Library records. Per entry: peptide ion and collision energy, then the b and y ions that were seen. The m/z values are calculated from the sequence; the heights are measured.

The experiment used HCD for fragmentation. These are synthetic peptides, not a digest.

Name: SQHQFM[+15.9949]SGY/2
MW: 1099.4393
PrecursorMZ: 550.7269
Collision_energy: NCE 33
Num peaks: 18
182.081 100 y1
216.098 7 b2
239.103 46 y2
314.646 3 b5(2+)
326.135 15 y3
353.157 22 b3
388.163 5 b6(2+)
431.679 3 b7(2+)
443.182 1 y7(2+)
460.190 3 b8(2+)
473.170 4 y4
481.215 36 b4
620.238 1 y5
628.284 39 b5
775.319 22 b6
862.351 6 b7
885.356 2 y7
919.373 8 b8

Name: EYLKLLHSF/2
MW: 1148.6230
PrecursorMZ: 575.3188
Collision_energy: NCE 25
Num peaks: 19
166.086 26 y1
253.118 90 y2
293.113 64 b2
372.724 8 y6(2+)
390.177 55 y3
406.197 15 b3
429.266 23 y7(2+)
449.263 55 b7(2+)
492.779 100 b8(2+)
503.261 20 y4
510.797 37 y8(2+)
534.292 5 b4
616.345 47 y5
647.376 17 b5
744.440 74 y6
760.460 29 b6
857.524 74 y7
897.519 53 b7
984.551 7 b8

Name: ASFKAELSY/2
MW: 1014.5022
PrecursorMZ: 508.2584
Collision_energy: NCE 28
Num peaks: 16
159.076 11 b2
182.081 100 y1
269.113 56 y2
317.663 1 b6(2+)
374.205 2 b7(2+)
382.197 3 y3
417.721 5 b8(2+)
434.240 3 b4
472.740 1 y8(2+)
505.277 5 b5
634.320 24 b6
710.372 6 y6
747.404 41 b7
834.436 34 b8
857.440 17 y7
944.472 6 y8

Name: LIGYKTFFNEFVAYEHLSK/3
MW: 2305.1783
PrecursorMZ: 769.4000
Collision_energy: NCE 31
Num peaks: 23
147.113 16 y1
227.175 46 b2
234.145 14 y2
284.197 13 b3
347.229 13 y3
388.701 5 y6(2+)
424.219 10 y7(2+)
473.753 6 y8(2+)
484.288 26 y4
607.316 15 b10(2+)
613.330 15 y5
776.394 48 y6
847.431 100 y7
847.435 100 b14(2+)
930.470 8 y15(2+)
946.499 65 y8
1040.512 31 y17(2+)
1084.583 8 b9
1093.568 19 y9
1097.054 8 y18(2+)
1213.625 31 b10
1222.610 9 y10
1360.694 9 b11